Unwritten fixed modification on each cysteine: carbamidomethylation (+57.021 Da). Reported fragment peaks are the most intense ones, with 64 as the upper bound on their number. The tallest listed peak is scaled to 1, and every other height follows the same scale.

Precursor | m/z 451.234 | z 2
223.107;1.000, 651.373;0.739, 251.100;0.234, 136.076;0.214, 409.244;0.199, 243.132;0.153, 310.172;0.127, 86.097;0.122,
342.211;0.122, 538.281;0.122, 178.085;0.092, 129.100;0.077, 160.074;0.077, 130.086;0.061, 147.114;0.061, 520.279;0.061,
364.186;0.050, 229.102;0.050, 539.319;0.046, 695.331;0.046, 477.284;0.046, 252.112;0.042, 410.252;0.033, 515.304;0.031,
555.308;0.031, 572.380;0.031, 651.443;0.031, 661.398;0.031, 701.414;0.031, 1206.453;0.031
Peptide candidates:
* YSIYLDK (confidence 0.80)
Measured neutral mass: 900.453 Da
Matched peaks:
86.097  immonium L/I
130.086  y1-NH3
136.076  immonium Y
147.114  y1
223.107  a2
251.100  b2
364.186  b3
520.279  y4-H2O
538.281  y4
651.373  y5

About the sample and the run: The origin of the sample is Schistosoma haematobium. First in-depth proteomic characterisation of Schistosoma haematobium extracts that interact with the host: adult excretory/secretory products, adult tegument, egg excretory/secretory products and soluble egg antigens. Adult ES, tegument and egg ES were fractionated by OFFGEL electrophoresis into 24 fractions per replicate, while soluble egg antigen samples were digested in solution; numbers of replicates differ between extracts. Experimental condition: run type: fraction series; strain: Egyptian strain; extract: OFFGEL fraction, trypsin digest; fraction: 9. Proteolytic enzyme: trypsin. Acquisition was done on TripleTOF 5600.